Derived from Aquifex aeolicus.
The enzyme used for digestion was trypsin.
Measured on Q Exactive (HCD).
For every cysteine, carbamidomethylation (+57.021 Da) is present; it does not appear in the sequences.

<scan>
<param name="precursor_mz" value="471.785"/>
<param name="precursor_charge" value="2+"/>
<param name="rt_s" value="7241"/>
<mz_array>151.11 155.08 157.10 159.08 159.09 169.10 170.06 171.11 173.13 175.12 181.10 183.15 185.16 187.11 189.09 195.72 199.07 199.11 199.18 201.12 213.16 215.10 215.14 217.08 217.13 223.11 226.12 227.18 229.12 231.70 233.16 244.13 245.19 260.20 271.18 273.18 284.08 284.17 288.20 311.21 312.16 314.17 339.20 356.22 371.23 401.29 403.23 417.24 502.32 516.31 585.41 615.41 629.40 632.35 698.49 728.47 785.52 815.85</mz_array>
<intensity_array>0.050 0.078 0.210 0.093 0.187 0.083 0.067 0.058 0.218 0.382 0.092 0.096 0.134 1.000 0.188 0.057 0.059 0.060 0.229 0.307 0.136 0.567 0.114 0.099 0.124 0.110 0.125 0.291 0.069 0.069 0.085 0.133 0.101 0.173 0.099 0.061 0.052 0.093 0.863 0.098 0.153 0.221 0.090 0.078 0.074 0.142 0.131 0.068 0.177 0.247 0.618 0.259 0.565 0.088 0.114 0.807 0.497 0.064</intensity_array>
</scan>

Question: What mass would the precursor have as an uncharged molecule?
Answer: Multiplying (m/z − 1.00728) by 2 gives a neutral mass of 941.555 Da.

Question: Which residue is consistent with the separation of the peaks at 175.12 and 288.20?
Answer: It works out to 113.08, which fits leucine or isoleucine (L/I) (residue mass 113.08).

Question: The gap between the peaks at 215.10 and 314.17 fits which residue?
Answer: Gap of 99.07 observed, consistent with residue mass 99.07 for valine (V).

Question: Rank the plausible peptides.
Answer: DVVLLDIR - high

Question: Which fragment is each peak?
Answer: 175.12 -> y1 | 288.20 -> y2 | 403.23 -> y3 | 516.31 -> y4 | 629.40 -> y5 | 728.47 -> y6 | 215.10 -> b2 | 314.17 -> b3 | 271.18 -> y2-NH3 | 187.11 -> a2 | 185.16 -> int. VL-CO | 199.18 -> int. LL-CO | 201.12 -> int. LD-CO | 213.16 -> int. VL | 227.18 -> int. LL | 229.12 -> int. LD

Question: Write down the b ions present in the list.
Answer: b2 and b3.